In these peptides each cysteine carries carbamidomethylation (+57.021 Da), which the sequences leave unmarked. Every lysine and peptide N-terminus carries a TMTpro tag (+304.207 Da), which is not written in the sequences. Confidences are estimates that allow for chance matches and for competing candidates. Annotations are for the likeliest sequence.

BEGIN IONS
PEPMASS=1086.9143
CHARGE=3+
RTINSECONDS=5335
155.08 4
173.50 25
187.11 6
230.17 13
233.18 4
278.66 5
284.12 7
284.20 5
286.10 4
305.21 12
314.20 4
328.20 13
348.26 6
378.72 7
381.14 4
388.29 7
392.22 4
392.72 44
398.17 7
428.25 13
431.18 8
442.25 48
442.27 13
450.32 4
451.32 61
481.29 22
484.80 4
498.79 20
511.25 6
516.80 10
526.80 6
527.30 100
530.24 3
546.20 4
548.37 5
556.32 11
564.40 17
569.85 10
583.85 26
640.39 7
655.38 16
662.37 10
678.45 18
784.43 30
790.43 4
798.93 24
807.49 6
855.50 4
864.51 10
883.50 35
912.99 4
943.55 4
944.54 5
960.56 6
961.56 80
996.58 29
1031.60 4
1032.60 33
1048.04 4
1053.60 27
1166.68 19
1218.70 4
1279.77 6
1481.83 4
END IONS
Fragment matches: {"155.08": "PG internal", "187.11": "SV internal", "278.66": "b2^2+", "284.12": "PGE internal", "284.20": "LGI internal", "305.21": "whole tag", "328.20": "b3^2+", "392.72": "b4^2+", "398.17": "PGEN internal", "431.18": "LSDD internal", "442.25": "b5^2+", "442.27": "b1", "451.32": "y1", "481.29": "y6^2+", "498.79": "b6^2+", "511.25": "PGENL internal", "516.80": "y7^2+", "527.30": "b7^2+", "556.32": "b2", "564.40": "y2", "583.85": "b8^2+", "640.39": "b9^2+", "655.38": "b3", "678.45": "y3", "784.43": "b4", "798.93": "b12^2+", "807.49": "y4", "855.50": "a5", "864.51": "y5", "883.50": "b5", "912.99": "b14^2+", "943.55": "y6-H2O", "944.54": "y6-NH3", "961.56": "y6", "996.58": "b6", "1032.60": "y7", "1053.60": "b7", "1166.68": "b8", "1218.70": "y9", "1279.77": "b9", "1481.83": "b11"}
Proposed sequence: HNVEVLGILSDDVETDSVAPGENLK 0.99
Monoisotopic mass: 3257.7276 Da
Precursor mass error: -2.0 ppm
Cleavages seen: 20 of 24
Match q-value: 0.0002
Protein's organism: Rattus norvegicus
Measured neutral mass: 3257.721 Da
Residues whose order the peaks leave open: S10-D11, V13-E14, T15-D16, S17-V18

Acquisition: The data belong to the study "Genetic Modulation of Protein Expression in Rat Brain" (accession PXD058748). Sample species: Rattus norvegicus. Sample details: material: whole brain. Enzyme: trypsin. Instrument: Orbitrap Fusion, HCD.